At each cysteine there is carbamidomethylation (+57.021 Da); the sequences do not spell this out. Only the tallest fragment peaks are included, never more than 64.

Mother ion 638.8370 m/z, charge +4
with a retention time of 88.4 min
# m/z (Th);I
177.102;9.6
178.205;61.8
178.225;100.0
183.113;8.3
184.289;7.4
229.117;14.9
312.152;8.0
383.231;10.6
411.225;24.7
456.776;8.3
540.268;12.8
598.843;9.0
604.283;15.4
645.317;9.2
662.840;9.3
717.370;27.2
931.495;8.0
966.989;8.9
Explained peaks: 604.283 -> y(4), 717.370 -> y(5), 931.495 -> y(7), 662.840 -> b(12)^2
Rank 1: EGHSK[GG]GPFLVSAPLSTIINWER
Est. probability: 60%
Not ruled out: another sequence or form, 40%
Observed mass: 2551.319 Da

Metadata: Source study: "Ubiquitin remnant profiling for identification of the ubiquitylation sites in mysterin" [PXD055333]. The sample comes from Homo sapiens. HEK293T lysates trypsin-digested; K-ε-GG ubiquitin remnant peptides enriched (PTMScan kit); EASY-nLC 1200 C18 120-min gradient; Orbitrap Fusion Lumos DDA, HCD 30%. The sample: strain: HEK293T; material: cells; genotype: mysterin RING finger and RZ finger mutant (H4014N/H4509A) overexpression; extract: K-ε-GG ubiquitin remnant peptide enrichment. The peptides come from proteins digested with trypsin. Instrument and fragmentation method: Orbitrap Fusion Lumos, HCD.